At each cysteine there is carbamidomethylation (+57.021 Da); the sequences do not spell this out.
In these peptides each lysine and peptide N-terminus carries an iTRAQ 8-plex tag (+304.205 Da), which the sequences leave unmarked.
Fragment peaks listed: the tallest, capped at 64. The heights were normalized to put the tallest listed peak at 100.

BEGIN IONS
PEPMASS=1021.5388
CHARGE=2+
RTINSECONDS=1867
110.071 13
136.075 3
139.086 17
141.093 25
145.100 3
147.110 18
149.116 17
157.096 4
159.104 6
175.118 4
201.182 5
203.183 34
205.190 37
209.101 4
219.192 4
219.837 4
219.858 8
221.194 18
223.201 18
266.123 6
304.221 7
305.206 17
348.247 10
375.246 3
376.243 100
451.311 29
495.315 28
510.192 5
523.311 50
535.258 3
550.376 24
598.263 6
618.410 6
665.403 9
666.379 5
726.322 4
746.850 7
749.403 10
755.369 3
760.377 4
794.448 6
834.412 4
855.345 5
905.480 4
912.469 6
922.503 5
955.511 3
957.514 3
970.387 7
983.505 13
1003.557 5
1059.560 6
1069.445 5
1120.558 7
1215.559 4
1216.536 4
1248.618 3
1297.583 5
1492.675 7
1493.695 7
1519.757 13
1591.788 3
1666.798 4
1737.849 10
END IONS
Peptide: AFPEYAHQEDVK, probability 99%
Modified residues: only the fixed ones
Formula: C79[13C]14H140N22[15N]2O27
Monoisotopic mass: 2041.0730 Da
Mass error: -4.9 ppm
Bonds covered: 10 of 11
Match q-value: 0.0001
Specificity: one end was not made by the enzyme
Stretches of unproven order: P3-E4
Peak assignments:
mz,ion
451.31,y1 +K
550.38,y2 +V
665.40,y3 +D
794.45,y4 +E
922.50,y5 +Q
1059.56,y6 +H
1519.76,y10
760.38,y10^2+
1666.80,y11 +F
376.24,b1 +A
523.31,b2 +F
749.40,b4 +PE
912.47,b5 +Y
983.51,b6 +A
1120.56,b7 +H
1248.62,b8 +Q
1492.68,b10 +ED
746.85,b10^2+
905.48,y5-NH3
348.25,a1
495.32,a2
955.51,a6
209.10,internal AH
266.12,internal HQ
110.07,imm. H
136.08,imm. Y
305.21,tag ion

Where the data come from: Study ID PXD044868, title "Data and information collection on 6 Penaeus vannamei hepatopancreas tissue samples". Sample from Penaeus vannamei. Digestion was done with trypsin. Measurements were performed with Q Exactive HF as the instrument.